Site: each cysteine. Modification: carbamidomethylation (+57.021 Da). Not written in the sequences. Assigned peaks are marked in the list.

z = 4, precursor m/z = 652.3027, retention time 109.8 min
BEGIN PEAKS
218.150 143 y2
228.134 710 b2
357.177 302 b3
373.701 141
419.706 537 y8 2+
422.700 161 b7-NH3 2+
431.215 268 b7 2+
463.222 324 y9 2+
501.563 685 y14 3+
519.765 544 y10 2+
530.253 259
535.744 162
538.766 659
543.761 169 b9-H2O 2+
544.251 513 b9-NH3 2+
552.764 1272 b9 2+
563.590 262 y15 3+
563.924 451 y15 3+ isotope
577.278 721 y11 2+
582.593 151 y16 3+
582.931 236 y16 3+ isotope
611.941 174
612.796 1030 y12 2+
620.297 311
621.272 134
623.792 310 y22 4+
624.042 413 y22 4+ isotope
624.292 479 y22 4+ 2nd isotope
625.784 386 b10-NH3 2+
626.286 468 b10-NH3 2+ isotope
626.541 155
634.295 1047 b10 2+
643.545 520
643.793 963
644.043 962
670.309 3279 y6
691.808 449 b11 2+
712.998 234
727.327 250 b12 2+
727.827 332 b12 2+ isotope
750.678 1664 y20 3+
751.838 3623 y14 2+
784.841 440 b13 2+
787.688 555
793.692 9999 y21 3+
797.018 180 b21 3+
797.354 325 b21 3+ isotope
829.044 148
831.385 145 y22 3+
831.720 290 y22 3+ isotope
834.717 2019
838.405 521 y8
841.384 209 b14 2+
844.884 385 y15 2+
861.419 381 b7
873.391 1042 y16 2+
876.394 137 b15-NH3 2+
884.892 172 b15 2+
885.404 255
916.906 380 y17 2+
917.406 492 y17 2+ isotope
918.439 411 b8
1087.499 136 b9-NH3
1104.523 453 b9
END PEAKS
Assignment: NLENRFSGWYDADLSPAGHEEAK, probability 0.99
Modifications: none | Precursor mass error: -0.6 ppm | Matched intensity: 83% | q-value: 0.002 | Protein match: Phosphoglycerate mutase 1 (Pgam1, Q9DBJ1) | Taxon: Mus musculus | Observed mass: 2605.182 Da | Peptide ends: one end was not made by the enzyme

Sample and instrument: The sample under study is from Mus musculus. Sample conditions: run type: fraction series; strain: C57BL/6; material: hippocampus; extract: synaptosome fraction; treatment: DSSO cross-linking; fraction: SCX fraction 18. Protein digestion was performed with trypsin. Precursors were fragmented using CID; instrument: LTQ Orbitrap Elite.